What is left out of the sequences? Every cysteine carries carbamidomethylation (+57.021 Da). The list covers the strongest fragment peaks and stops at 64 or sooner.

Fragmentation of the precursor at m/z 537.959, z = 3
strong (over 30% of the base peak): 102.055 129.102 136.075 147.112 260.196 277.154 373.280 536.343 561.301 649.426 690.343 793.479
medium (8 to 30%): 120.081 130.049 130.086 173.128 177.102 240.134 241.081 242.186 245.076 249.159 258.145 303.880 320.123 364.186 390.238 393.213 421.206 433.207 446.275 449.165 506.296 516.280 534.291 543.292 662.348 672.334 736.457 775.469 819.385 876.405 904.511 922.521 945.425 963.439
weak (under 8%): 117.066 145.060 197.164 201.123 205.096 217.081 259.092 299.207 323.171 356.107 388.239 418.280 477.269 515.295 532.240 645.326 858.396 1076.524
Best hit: KLGFDEEGSLYILK
Probability: 99%
Theoretical neutral mass: 1610.8556 Da | Intensity explained: 92% | Bond coverage: 12 of 13 | Measured neutral mass: 1610.855 Da
Fragment ions: 102.055 (immonium E), 117.066 (int GS-CO), 120.081 (immonium F), 129.102 (y1-H2O), 130.086 (y1-NH3), 136.075 (immonium Y), 145.060 (int GS), 147.112 (y1), 173.128 (int SL-CO), 177.102 (int GF-CO), 201.123 (int SL), 205.096 (int GF), 217.081 (int DE-CO), 240.134 (int GSL-H2O), 241.081 (int EE-H2O), 242.186 (b2), 245.076 (int DE), 249.159 (int LY-CO), 258.145 (int GSL), 259.092 (int EE), 260.196 (y2), 277.154 (int LY), 299.207 (b3), 320.123 (int GFD), 364.186 (int SLY), 373.280 (y3), 388.239 (y7-H2O²⁺), 390.238 (int LYI), 418.280 (a4), 421.206 (int GSLY), 433.207 (int LGFD), 446.275 (b4), 449.165 (int GFDE), 477.269 (int SLYI), 536.343 (y4), 543.292 (b5-H2O), 561.301 (b5), 649.426 (y5), 662.348 (a6), 672.334 (b6-H2O), 690.343 (b6), 736.457 (y6), 775.469 (y7-H2O), 793.479 (y7), 819.385 (b7), 858.396 (b8-H2O), 876.405 (b8), 904.511 (y8-H2O), 922.521 (y8), 945.425 (b9-H2O), 963.439 (b9), 1076.524 (b10)

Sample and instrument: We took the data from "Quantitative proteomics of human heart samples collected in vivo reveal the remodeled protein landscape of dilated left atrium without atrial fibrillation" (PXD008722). This sample is of Homo sapiens origin. The sample was digested using trypsin. Data were collected with HCD fragmentation on Q Exactive.